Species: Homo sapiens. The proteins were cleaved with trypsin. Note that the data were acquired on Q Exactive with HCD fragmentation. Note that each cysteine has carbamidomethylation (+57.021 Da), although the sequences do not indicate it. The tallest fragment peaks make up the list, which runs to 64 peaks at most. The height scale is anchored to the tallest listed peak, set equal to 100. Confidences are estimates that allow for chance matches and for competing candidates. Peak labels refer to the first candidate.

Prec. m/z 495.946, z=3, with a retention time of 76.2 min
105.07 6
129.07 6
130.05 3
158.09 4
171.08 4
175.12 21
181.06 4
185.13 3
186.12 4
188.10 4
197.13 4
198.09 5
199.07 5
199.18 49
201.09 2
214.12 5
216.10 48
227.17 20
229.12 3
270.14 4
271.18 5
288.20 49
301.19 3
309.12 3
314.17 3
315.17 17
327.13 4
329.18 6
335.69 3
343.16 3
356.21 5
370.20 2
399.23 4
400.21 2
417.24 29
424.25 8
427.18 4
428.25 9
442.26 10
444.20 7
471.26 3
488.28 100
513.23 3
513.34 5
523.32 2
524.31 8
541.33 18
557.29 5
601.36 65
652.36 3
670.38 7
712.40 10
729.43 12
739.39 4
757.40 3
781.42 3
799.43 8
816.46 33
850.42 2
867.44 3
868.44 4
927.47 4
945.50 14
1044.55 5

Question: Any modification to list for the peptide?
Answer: No reportable modification.

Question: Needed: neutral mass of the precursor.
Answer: It comes to 1484.816 Da, via (m/z − 1.00728) × 3.

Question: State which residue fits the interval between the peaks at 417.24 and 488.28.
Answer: Delta = 71.04; match: alanine (A) (residue mass 71.04).

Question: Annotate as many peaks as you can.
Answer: 175.12: y1, 288.20: y2, 417.24: y3, 488.28: y4, 601.36: y5, 301.19: y5++, 729.43: y6, 816.46: y7, 945.50: y8, 227.17: b2, 442.26: b4, 541.33: b5, 670.38: b6, 757.40: b7, 158.09: y1-NH3, 271.18: y2-NH3, 399.23: y3-H2O, 400.21: y3-NH3, 471.26: y4-NH3, 712.40: y6-NH3, 356.21: y6-H2O++, 799.43: y7-NH3, 424.25: b4-H2O, 523.32: b5-H2O, 524.31: b5-NH3, 868.44: b8-NH3, 199.18: a2, 513.34: a5, 185.13: internal LA, 186.12: internal NV-CO, 188.10: internal TN-CO, 198.09: internal TN-H2O, 201.09: internal AE, 214.12: internal NV, 216.10: internal TN, 229.12: internal VE, 314.17: internal LAE, 315.17: internal TNV, 329.18: internal ITN, 343.16: internal NVE, 428.25: internal ITNV, 444.20: internal TNVE

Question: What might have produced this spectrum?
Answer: LITNVESQLAEIR
Confidence in the match: confident

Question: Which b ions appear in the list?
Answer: b2, b4, b5, b6 and b7.

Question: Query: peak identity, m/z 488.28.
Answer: The m/z 488.28 peak is y4, meaning the last 4 residues (AEIR), charge 1+.

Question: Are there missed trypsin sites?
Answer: Count: 0.